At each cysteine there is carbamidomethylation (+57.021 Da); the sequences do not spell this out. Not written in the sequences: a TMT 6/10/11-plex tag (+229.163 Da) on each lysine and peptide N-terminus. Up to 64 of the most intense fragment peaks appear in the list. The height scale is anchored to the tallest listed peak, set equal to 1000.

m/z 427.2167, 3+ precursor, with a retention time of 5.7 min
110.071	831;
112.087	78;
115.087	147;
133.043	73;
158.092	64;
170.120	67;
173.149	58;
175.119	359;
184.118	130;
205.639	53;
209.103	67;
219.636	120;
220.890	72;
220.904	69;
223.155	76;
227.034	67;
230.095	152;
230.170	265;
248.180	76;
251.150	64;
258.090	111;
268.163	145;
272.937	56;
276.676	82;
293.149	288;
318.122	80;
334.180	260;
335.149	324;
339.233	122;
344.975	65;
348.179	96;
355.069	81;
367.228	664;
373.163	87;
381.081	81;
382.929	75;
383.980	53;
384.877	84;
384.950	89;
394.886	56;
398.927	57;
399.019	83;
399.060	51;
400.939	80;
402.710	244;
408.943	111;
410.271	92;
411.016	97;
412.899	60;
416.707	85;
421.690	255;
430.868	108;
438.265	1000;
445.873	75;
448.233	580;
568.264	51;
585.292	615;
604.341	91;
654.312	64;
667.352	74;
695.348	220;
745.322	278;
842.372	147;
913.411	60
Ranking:
1. HAPCHLCR (prob. 99%)
Modified residues: only the fixed ones | Elemental formula: C50[13C]4H87N18[15N]O13S2 | Calculated monoisotopic mass: 1278.6277 Da | Precursor mass error: +0.5 ppm | Explained intensity: 73% | Bond coverage: 7 of 7 | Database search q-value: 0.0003 | Order taken from the database: none
Interpreted peaks: 110.071 (immonium H), 112.087 (immonium R-17), 133.043 (immonium C(cam)), 158.092 (y1-17), 175.119 (y1), 184.118 (b1(2+)), 219.636 (b2(2+)), 223.155 (internal HL-28), 230.095 (internal PC-28), 230.170 (cleaved tag), 251.150 (internal HL), 258.090 (internal PC), 268.163 (b3(2+)), 293.149 (y4(2+)), 318.122 (y2-17), 335.149 (y2), 339.233 (a1), 348.179 (b4(2+)), 367.228 (b1), 373.163 (y5(2+)), 410.271 (a2), 416.707 (b5(2+)), 421.690 (y6(2+)), 438.265 (b2), 448.233 (y3), 568.264 (y4-17), 585.292 (y4), 667.352 (a4), 695.348 (b4), 745.322 (y5), 842.372 (y6), 913.411 (y7)

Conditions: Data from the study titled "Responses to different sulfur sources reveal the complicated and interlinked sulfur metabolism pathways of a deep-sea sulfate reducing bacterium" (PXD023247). Organism(s): Oceanidesulfovibrio marinus. Experimental condition: run type: fraction series; strain: CS1; material: cells. The protease here was trypsin. How were the spectra acquired? On Q Exactive Plus, using HCD.